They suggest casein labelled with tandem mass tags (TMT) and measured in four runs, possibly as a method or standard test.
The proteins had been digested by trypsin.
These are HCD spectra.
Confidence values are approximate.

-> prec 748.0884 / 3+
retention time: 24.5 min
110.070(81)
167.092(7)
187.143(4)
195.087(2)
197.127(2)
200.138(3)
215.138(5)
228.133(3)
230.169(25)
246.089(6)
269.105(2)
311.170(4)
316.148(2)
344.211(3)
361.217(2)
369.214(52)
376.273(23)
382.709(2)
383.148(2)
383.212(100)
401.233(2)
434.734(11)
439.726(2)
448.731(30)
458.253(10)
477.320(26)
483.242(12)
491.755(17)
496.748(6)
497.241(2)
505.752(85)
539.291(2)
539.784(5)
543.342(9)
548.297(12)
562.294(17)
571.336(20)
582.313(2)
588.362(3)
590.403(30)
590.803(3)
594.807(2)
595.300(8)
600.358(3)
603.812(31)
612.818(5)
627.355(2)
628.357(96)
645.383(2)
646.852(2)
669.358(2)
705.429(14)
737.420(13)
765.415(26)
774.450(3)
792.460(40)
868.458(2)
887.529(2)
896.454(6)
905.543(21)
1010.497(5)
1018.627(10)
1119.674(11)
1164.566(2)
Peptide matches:
  [TMT6plex]-NGGLGHMNITLLSDLTK[TMT6plex] (favoured)
  [TMT6plex]-NGGLGHMNITLLSDITK[TMT6plex] (outside chance)
Leucine and isoleucine cannot be told apart here.
Marked peaks, assuming the first:
b6²⁺ 383.212
b5 628.357
b8²⁺ 505.752
imm(H) 110.070
y5 792.460
b10-H2O²⁺ 603.812
b7²⁺ 448.731
y3 590.403
y2 477.320
b6 765.415
tag ion 230.169
y1 376.273
y6 905.543
b4 571.336
b9²⁺ 562.294
y4 705.429
a6 737.420
y8 1119.674
b3 458.253
y7 1018.627
a4 543.342
int(GH-CO) 167.092
b7 896.454
int(MN) 246.089
b8-H2O²⁺ 496.748
b8 1010.497
b10²⁺ 612.818
int(IT) 215.138
int(IT-CO) 187.143
y5-H2O 774.450
b1 344.211
int(NI-CO) 200.138
a5 600.358
int(NI) 228.133
int(HMN) 383.148
b11²⁺ 669.358
int(LSD) 316.148
y6-H2O 887.529
int(GH) 195.087
b2 401.233
a7 868.458
int(IT-H2O) 197.127
b7-H2O²⁺ 439.726
int(HM) 269.105
b8-NH3²⁺ 497.241